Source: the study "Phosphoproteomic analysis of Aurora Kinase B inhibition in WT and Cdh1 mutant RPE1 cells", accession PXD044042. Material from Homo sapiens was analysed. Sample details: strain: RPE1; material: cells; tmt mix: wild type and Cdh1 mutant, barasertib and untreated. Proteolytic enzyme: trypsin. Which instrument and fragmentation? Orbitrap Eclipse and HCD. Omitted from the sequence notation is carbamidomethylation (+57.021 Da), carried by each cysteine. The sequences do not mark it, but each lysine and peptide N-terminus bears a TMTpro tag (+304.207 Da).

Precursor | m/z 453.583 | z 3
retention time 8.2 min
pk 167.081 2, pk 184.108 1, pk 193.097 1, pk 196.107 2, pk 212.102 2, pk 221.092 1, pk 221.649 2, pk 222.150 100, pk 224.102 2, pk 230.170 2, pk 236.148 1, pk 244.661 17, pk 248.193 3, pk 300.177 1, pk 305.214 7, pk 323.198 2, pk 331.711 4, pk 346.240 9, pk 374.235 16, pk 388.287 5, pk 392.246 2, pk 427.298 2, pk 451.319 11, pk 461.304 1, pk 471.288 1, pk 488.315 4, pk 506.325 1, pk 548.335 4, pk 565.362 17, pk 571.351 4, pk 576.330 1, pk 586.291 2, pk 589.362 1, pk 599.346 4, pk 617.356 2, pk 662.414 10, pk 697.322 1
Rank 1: PGAS[+79.9663]PNK
Match confidence: toss-up, 55%
Measured neutral mass: 1357.727 Da
Fragment assignments:
305.214 whole tag
323.198 y3-NH3++
331.711 y3++
451.319 y1+
548.335 y2-NH3+
565.362 y2+
599.346 b4-H3PO4+
662.414 y3+
697.322 b4+